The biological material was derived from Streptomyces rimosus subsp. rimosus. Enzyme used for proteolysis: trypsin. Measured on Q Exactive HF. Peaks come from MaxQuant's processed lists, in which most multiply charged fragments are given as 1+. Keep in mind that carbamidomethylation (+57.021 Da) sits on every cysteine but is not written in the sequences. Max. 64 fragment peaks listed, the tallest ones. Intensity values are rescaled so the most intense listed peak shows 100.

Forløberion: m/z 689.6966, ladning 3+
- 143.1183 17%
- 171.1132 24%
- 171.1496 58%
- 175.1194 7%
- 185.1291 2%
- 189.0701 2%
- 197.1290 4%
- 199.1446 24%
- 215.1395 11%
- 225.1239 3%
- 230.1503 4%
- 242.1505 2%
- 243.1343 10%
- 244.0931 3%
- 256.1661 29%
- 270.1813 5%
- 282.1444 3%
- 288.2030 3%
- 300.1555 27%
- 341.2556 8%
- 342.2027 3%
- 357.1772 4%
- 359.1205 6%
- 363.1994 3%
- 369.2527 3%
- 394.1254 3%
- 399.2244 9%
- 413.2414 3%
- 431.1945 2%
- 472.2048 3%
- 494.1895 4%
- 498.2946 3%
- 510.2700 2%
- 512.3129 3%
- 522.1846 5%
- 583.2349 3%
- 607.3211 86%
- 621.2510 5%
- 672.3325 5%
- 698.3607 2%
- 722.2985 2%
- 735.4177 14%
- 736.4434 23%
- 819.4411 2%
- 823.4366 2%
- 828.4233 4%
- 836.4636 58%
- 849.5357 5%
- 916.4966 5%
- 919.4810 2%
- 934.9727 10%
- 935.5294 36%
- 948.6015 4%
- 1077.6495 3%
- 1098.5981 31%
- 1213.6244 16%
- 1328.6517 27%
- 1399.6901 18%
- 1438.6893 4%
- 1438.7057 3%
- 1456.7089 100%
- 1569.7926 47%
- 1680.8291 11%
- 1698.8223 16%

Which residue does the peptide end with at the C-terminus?
Arginine, written R.

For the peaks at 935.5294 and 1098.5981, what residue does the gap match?
Difference 163.0687, in line with tyrosine (Y) (residue mass 163.0633).

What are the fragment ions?
175.1194	y1 +R
363.1994	y3 +ST
510.2700	y4 +F
607.3211	y5 +P
735.4177	y6 +K
836.4636	y7 +T
935.5294	y8 +V
1098.5981	y9 +Y
1213.6244	y10 +D
1328.6517	y11 +D
1399.6901	y12 +A
1456.7089	y13 +G
1569.7926	y14 +I
934.9727	y17++ +GLE
199.1446	b2 +VV
256.1661	b3 +G
369.2527	b4 +L
498.2946	b5 +E
819.4411	y7-NH3
1438.6893	y13-H2O
1680.8291	y15-H2O
171.1496	a2
341.2556	a4
143.1183	int(GL-CO)
171.1132	int(GL)
215.1395	int(LE-CO)
225.1239	int(LE-H2O)
230.1503	int(TK)
242.1505	int(IGA)
243.1343	int(LE)
244.0931	int(GAD)
270.1813	int(VGL)
282.1444	int(GLE-H2O)
300.1555	int(GLE)
357.1772	int(IGAD)
359.1205	int(GADD)
394.1254	int(DDY)
399.2244	int(VGLE)
413.2414	int(GLEI)

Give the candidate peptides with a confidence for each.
{"VVGLEIGADDYVTKPFSTR": "99%"}

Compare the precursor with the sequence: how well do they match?
Calc. m/z 689.6967, error -0.2 ppm.

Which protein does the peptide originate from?
Sensory transduction protein RegX3 (regX1, A0ABY3Z1A2), residues 88 to 106.